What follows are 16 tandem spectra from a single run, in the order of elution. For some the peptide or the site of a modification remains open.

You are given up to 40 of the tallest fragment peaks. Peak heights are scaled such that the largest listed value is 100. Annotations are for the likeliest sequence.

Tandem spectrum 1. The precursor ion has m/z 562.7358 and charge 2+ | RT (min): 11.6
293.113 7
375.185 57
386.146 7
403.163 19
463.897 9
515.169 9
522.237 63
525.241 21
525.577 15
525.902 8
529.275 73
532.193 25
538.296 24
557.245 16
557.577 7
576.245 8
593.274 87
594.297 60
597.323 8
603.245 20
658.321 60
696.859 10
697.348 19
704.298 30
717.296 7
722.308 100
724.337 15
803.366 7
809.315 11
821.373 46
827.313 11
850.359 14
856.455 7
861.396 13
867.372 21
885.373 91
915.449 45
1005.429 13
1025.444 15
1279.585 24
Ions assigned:
- 522.237: y4
- 593.274: y5 +A
- 885.373: y7 +YE
- 403.163: b3 +(-18.01)-EQY
- 603.245: b5 +EA
- 529.275: y5-CH4SO
- 576.245: y5-NH3
- 658.321: y6-CH4SO
- 867.372: y7-H2O
- 293.113: int(YE)
Best hit: (-18.01)-EQYEAM(+15.99)AER
Conf.: fair, 75%

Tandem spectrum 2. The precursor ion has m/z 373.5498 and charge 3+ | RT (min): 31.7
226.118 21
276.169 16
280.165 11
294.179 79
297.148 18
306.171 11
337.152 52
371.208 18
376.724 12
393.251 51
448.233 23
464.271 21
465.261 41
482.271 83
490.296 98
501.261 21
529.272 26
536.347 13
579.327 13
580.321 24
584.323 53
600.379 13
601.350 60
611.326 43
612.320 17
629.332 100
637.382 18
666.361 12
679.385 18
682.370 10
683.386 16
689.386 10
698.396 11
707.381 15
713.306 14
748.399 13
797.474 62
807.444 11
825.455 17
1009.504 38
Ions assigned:
- 294.179: y2 +FK
- 393.251: y3 +V
- 490.296: y4 +P
- 637.382: y5 +F
- 482.271: b4
- 629.332: b5 +F
- 825.455: b7 +PV
- 276.169: y2-H2O
- 337.152: b3-NH3
- 611.326: b5-H2O
- 612.320: b5-NH3
- 306.171: b5-H2O 2+
- 807.444: b7-H2O
Best hit: (-18.01)-ENKKFPVFK
Conf.: speculative, 35%

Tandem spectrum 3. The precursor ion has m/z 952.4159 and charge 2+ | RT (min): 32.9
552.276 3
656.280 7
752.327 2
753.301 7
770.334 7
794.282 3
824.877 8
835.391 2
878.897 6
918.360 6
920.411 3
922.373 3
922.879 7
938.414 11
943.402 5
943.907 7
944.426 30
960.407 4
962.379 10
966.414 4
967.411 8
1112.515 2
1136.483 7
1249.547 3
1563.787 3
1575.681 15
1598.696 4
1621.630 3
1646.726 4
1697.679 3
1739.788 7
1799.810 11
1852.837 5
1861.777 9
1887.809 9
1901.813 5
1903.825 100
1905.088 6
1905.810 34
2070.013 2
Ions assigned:
- 966.414: y9
- 1575.681: y15
- 1646.726: y16 +A
- 656.280: b7
- 770.334: b8 +N
- 938.414: b10 +PA
- 752.327: b8-H2O
- 753.301: b8-NH3
- 920.411: b10-H2O
- 943.402: precursor-H2O 2+
- 943.907: precursor-NH3 2+
- 1903.825: precursor
Best hit: AGEAPTENPAPPTQQSSAE + a sodium ion in place of a proton (+21.982 Da) (site open)
Conf.: tentative, 40%

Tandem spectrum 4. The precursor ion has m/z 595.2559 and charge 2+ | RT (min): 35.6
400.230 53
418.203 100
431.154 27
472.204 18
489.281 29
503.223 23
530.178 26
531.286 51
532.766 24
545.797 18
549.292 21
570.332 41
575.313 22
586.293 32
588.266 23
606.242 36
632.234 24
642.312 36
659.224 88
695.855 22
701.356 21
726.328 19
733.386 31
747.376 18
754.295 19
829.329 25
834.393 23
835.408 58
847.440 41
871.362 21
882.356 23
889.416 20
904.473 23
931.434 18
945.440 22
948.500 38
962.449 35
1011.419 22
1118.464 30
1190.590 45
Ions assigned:
- 418.203: y4
- 531.286: y5 +L
- 1118.464: y10
- 530.178: b5
- 659.224: b6 +E
- 829.329: b8 +LG
- 642.312: y6-H2O
- 754.295: b7-H2O
Best hit: AAYEAELGDAR with an aluminium ion in place of three protons (+23.958 Da) (unlocalised)
Conf.: good, 90%
Protein match: Prelamin-A/C (LMNA, P02545)
Position in protein: 79-89
Taxon: Homo sapiens

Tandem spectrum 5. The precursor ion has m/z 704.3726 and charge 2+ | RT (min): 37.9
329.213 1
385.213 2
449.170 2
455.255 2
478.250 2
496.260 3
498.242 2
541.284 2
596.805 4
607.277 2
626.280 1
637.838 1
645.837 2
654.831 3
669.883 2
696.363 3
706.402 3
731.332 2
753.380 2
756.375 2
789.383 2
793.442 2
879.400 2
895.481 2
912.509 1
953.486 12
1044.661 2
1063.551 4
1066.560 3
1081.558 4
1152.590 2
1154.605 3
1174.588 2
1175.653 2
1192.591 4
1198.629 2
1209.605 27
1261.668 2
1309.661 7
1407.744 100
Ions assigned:
- 753.380: y6
- 953.486: y8 +SL
- 1081.558: y9 +Q
- 541.284: y9 2+
- 1152.590: y10 +A
- 1209.605: y11 +G
- 455.255: b5
- 912.509: b9
- 1261.668: b12 +M(+31.99)VS
- 607.277: y5-H2O
- 1063.551: y9-H2O
- 1192.591: y11-NH3
- 596.805: y11-NH3 2+
- 645.837: y12-H2O 2+
- 895.481: b9-NH3
- 1407.744: precursor
Best hit: VVGAQSLKEM(+31.99)VSK
Conf.: tentative, 60%

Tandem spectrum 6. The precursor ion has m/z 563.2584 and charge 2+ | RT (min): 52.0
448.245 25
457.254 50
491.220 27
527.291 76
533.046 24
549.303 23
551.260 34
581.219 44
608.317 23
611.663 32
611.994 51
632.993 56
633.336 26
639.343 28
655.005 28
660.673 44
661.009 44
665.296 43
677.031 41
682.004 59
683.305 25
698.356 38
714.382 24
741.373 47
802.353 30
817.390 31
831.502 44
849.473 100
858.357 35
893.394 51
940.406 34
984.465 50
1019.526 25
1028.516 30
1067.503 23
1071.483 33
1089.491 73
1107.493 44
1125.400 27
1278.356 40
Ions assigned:
- 683.305: y7
- 551.260: y5-H2O
- 665.296: y7-H2O
- 893.394: y9-H2O
Best hit: VDEVGGEALGR plus an aluminium ion in place of three protons (+23.958 Da), site not determined
Conf.: tentative, 40%

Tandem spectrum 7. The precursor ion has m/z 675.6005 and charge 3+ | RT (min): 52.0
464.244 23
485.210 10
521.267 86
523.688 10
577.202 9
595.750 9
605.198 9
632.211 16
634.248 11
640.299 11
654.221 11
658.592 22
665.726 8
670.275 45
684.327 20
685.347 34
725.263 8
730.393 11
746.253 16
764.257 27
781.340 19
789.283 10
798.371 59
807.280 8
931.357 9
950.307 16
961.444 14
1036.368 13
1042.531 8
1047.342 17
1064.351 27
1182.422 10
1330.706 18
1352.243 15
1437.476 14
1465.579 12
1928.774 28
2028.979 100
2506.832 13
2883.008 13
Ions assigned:
- 464.244: y4
- 521.267: y5 +G
- 684.327: y6 +Y
- 798.371: y7 +N
- 961.444: y8 +Y
- 595.750: y10 2+ +DN
- 764.257: b7
- 950.307: b9 +AD
- 1064.351: b10 +N
- 781.340: y7-NH3
Best hit: GSM(+15.99)YDGLADNYNYGTTSR, carrying an aluminium ion in place of three protons (+23.958 Da) at an undetermined site
Conf.: tentative, 40%

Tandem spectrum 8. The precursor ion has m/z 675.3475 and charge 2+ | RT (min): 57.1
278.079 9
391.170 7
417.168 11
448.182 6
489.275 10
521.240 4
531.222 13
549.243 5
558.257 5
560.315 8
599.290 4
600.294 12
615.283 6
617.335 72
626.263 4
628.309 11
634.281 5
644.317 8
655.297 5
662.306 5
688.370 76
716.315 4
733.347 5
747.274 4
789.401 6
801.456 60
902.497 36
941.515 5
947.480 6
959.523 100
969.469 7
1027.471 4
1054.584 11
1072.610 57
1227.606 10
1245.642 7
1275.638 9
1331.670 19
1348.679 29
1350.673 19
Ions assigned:
- 489.275: y4
- 560.315: y5 +A
- 617.335: y6 +G
- 688.370: y7 +A
- 801.456: y8 +L
- 902.497: y9 +T
- 959.523: y10 +G
- 1072.610: y11 +L
- 278.079: b2 +NM(+31.99)
- 391.170: b3 +L
- 448.182: b4 +G
- 549.243: b5 +T
- 662.306: b6 +L
- 733.347: b7 +A
- 941.515: y10-H2O
- 1054.584: y11-H2O
- 531.222: b5-H2O
- 644.317: b6-H2O
- 716.315: b7-NH3
- 521.240: a5
Best hit: NM(+31.99)LGTLAGANSLR
Conf.: good, 85%
Precursor error: +2.6 ppm
Matched intensity: 74%
Bonds covered: 8 of 12
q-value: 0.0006
Protein match: Plakophilin-1 (PKP1, Q13835)
Position in protein: 729-741
Taxon: Homo sapiens

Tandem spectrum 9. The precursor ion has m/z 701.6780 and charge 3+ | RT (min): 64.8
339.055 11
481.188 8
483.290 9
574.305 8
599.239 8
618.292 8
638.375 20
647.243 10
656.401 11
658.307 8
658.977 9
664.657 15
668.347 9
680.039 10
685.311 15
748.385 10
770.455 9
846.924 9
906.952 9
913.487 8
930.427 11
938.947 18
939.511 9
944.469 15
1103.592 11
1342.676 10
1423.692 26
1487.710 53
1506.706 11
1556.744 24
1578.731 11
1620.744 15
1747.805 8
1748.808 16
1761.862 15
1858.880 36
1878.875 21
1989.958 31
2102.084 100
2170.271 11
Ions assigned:
- 1620.744: y14
- 1748.808: y15 +Q
- 938.947: y16 2+ +Q
- 1989.958: y17 +L
- 483.290: b4
- 638.375: y6-NH3
- 1487.710: y13-H2O
- 1556.744: y14-CH4SO
- 1858.880: y16-H2O
- 930.427: y16-NH3 2+
Best hit: ILQQDW(+15.99)SDLM(+15.99)ADPAGVRR
Conf.: speculative, 35%

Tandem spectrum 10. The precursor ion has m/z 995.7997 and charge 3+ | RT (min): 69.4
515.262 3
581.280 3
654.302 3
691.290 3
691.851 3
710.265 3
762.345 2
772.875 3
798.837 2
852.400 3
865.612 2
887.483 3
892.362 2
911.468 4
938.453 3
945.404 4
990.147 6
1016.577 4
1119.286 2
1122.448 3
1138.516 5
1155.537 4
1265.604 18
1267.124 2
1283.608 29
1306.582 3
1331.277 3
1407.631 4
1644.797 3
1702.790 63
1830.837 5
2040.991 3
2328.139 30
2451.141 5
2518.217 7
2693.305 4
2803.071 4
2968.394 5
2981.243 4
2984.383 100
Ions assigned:
- 1306.582: y12
- 1407.631: y13 +T
- 1702.790: y16 +PPT
- 1830.837: y17 +Q
- 2040.991: y19 +PL
- 515.262: b5
- 945.404: b9
- 1155.537: b11 +PL
- 1283.608: b12 +Q
- 1138.516: b11-NH3
- 1265.604: b12-H2O
- 990.147: precursor-NH3 3+
Best hit: SDVGRW(+15.99)GGNPLQPPTTPSPEPEPEPDGR
Conf.: speculative, 35%

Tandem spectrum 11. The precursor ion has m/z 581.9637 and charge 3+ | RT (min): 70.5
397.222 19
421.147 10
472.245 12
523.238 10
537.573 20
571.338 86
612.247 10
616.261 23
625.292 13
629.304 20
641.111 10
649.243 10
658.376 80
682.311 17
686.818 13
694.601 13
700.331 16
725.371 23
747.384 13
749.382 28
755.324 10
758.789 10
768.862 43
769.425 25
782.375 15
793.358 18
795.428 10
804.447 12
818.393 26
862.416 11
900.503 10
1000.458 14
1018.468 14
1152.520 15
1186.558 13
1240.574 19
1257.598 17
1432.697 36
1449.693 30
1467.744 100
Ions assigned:
- 571.338: y5
- 658.376: y6 +S
- 1186.558: y11
- 1257.598: y12 +A
- 629.304: y12 2+
- 1467.744: y14 +PI
- 1240.574: y12-NH3
- 725.371: y14-H2O 2+
Best hit: LYPIAN(+0.98)GNNQSPVDIK
Conf.: tentative, 50%
Alternatives: LYPIANGN(+0.98)NQSPVDIK (speculative, 10%); LYPIANGNN(+0.98)QSPVDIK (speculative, 10%)
The peaks do not settle the modification site.

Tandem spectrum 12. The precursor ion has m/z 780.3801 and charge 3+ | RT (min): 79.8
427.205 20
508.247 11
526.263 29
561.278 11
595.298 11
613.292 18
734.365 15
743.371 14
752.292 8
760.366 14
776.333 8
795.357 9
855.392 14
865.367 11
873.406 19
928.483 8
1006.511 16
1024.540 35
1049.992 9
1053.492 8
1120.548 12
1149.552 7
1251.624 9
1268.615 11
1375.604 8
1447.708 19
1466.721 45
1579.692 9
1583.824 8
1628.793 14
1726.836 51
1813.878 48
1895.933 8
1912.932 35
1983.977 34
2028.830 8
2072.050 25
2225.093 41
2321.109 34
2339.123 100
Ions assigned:
- 1024.540: y10
- 561.278: y11 2+ +N(-17.03)
- 1268.615: y12 +F
- 1466.721: y14 +PT
- 1726.836: y16 +PY
- 1813.878: y17 +S
- 1912.932: y18 +V
- 1983.977: y19 +A
- 2225.093: y22 +PGS
- 526.263: b7
- 613.292: b8 +S
- 873.406: b10 +PY
- 1895.933: y18-NH3
- 508.247: b7-H2O
- 855.392: b10-H2O
- 1053.492: b12-H2O
- 2339.123: precursor
Best hit: GGPGSAVSPYPTFN(-17.03)PSSDVAALHK
Conf.: tentative, 40%

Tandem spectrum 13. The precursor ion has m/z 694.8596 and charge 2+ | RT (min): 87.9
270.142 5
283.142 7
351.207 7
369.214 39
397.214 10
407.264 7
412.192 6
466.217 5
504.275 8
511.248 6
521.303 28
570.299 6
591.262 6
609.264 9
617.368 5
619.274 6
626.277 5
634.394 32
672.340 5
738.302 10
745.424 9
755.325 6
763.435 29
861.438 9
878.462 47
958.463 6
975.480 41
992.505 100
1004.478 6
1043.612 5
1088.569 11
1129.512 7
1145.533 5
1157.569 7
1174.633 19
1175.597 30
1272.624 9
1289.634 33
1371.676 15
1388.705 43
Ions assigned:
- 407.264: y3 +FLK
- 521.303: y4 +N
- 634.394: y5 +I
- 763.435: y6 +E
- 878.462: y7 +D
- 992.505: y8 +N
- 1289.634: y11 +D(-18.01)SL
- 397.214: b4
- 511.248: b5 +N
- 626.277: b6 +D
- 755.325: b7 +E
- 1129.512: b10 +INF
- 504.275: y4-NH3
- 617.368: y5-NH3
- 745.424: y6-H2O
- 861.438: y7-NH3
- 975.480: y8-NH3
- 1088.569: y9-NH3
- 1175.597: y10-NH3
- 1272.624: y11-NH3
- 738.302: b7-NH3
- 369.214: a4
- 1388.705: precursor
Best hit: VD(-18.01)SLNDEINFLK
Conf.: tentative, 55%
Alternatives: VDS(-18.01)LNDEINFLK (speculative, 30%)
The peaks do not settle the modification site.
Protein match: Keratin, type II cytoskeletal 4 (KRT4, P19013)
Position in protein: 262-273
Taxon: Homo sapiens

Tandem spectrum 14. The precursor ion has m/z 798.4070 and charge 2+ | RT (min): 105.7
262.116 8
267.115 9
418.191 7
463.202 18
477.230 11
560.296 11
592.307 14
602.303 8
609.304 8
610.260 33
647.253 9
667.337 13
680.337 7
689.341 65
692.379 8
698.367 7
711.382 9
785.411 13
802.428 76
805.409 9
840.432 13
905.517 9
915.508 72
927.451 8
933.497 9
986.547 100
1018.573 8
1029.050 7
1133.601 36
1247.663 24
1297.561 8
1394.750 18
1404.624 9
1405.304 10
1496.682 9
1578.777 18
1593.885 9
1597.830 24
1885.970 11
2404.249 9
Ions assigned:
- 560.296: y5
- 689.341: y6 +E
- 802.428: y7 +L
- 915.508: y8 +L
- 986.547: y9 +A
- 1133.601: y10 +F
- 1247.663: y11 +N
- 1394.750: y12 +F
- 463.202: b4
- 610.260: b5 +F
- 785.411: y7-NH3
- 262.116: int(FN)
Best hit: NSFNFALLEDVQAK
Conf.: firm, 99%
Precursor error: +0.2 ppm
Matched intensity: 63%
Bonds covered: 8 of 13
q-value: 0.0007
Protein match: Serpin B4 (SERPINB4, P48594)
Position in protein: 217-230
Taxon: Homo sapiens
Termini: one end was not made by the enzyme

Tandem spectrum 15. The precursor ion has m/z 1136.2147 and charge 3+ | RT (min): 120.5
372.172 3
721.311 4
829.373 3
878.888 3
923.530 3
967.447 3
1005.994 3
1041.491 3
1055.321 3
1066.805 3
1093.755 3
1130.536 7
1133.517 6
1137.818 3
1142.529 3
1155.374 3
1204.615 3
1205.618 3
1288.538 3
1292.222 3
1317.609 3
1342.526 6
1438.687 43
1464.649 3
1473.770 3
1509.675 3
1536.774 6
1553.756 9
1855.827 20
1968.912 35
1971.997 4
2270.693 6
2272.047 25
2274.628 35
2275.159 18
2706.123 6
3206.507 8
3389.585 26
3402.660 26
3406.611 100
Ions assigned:
- 1130.536: y10
- 1438.687: y14
- 721.311: b13 2+
- 878.888: b16 2+ +ISD
- 1855.827: b17 +V
- 1968.912: b18 +L
- 1041.491: y9-H2O
- 3406.611: precursor
Best hit: DNPHFEN(+0.98)GETSIVISDVLPGGPADGLLQENDR
Conf.: tentative, 45%
Alternatives: DN(+0.98)PHFENGETSIVISDVLPGGPADGLLQENDR (speculative, 10%)
The peaks do not settle the modification site.

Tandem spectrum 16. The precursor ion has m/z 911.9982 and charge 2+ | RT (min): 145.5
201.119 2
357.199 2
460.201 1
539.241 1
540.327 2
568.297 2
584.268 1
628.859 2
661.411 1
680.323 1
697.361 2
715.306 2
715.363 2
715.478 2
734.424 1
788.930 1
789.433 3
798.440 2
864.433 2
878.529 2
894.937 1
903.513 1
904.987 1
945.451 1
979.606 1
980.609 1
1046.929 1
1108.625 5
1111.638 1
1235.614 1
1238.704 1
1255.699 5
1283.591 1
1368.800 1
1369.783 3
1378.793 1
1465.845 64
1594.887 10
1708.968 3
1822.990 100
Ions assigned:
- 715.478: y6
- 878.529: y7 +Y
- 979.606: y8 +T
- 1108.625: y9 +E
- 1255.699: y10 +F
- 1368.800: y11 +L
- 1465.845: y12 +P
- 1594.887: y13 +E
- 568.297: b5
- 715.363: b6 +F
- 945.451: b8 +ET
- 788.930: y13-H2O 2+
- 789.433: y13-NH3 2+
- 697.361: b6-H2O
- 1822.990: precursor
- 980.609: y8 13C
Best hit: N(+0.98)LEPLFETYLSVLRK
Conf.: good, 95%
Precursor error: -3.2 ppm
Matched intensity: 84%
Bonds covered: 8 of 14
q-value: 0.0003
Protein match: Keratin, type II cytoskeletal 4 (KRT4, P19013)
Position in protein: 183-197
Taxon: Homo sapiens

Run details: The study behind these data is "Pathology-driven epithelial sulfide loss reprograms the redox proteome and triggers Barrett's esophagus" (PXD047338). The biological material was derived from Homo sapiens. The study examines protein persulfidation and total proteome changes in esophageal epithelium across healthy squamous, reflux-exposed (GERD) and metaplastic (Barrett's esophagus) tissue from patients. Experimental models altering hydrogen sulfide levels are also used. Biopsies lysed in HEN buffer with NBF-Cl; persulfidated proteins enriched (dimedone-based switch) or total proteome after methanol/chloroform precipitation; trypsin digestion, HLB desalting; nanoLC C18 gradient, timsTOF Pro 2 PASEF DDA; PEAKS Online. The sample: material: esophageal biopsy. For digestion, trypsin was used. What were the spectra measured on? timsTOF Pro 2.